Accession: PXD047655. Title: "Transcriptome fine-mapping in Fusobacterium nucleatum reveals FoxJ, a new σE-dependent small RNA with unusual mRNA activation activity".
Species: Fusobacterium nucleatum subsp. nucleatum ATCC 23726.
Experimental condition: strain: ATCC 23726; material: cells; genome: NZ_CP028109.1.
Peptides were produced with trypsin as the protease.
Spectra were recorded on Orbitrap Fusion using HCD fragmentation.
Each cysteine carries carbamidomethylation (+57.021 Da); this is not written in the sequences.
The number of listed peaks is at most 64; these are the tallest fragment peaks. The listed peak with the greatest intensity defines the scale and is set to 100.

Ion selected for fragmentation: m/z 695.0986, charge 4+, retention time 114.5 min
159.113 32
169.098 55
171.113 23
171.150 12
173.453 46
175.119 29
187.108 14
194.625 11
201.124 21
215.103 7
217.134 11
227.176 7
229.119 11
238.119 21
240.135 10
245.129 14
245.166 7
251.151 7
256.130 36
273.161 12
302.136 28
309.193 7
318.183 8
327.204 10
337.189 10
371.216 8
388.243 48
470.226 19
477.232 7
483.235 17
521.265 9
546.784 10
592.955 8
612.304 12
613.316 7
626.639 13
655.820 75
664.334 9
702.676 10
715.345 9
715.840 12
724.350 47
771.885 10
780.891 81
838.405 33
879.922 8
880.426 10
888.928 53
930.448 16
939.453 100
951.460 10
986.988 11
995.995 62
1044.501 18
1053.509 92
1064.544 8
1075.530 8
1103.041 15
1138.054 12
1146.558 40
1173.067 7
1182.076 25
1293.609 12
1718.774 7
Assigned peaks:
175.119	y1
388.243	y3
194.625	y3²⁺
546.784	y9²⁺
612.304	y10²⁺
655.820	y11²⁺
724.350	y12²⁺
483.235	y12³⁺
780.891	y13²⁺
838.405	y14²⁺
888.928	y15²⁺
592.955	y15³⁺
939.453	y16²⁺
626.639	y16³⁺
995.995	y17²⁺
664.334	y17³⁺
1053.509	y18²⁺
702.676	y18³⁺
1103.041	y19²⁺
1146.558	y20²⁺
1182.076	y21²⁺
171.113	b2
318.183	b3
1138.054	b21²⁺
371.216	y3-NH3
613.316	y5-H2O
1075.530	y9-NH3
1293.609	y11-NH3
715.345	y12-H2O²⁺
715.840	y12-NH3²⁺
771.885	y13-H2O²⁺
879.922	y15-H2O²⁺
930.448	y16-H2O²⁺
986.988	y17-H2O²⁺
1044.501	y18-H2O²⁺
1173.067	y21-H2O²⁺
159.113	int. SV-CO
169.098	int. PA
187.108	int. SV
201.124	int. DL-CO
215.103	int. VD
217.134	int. FP-CO
229.119	int. DL
238.119	int. PAS-H2O
245.129	int. FP
251.151	int. LH
256.130	int. PAS
302.136	int. SVD
470.226	int. PASVD
880.426	y15-H2O²⁺ 13C
Call: GIFPASVDLTTDLHSMGQYIQDGRR
Conf.: almost certain, 99%
Modifications: none
Precursor mass error: +1.8 ppm
Cleavages seen: 18 of 24
Source protein: Glucose-6-phosphate isomerase (pgi, Q8RHH5)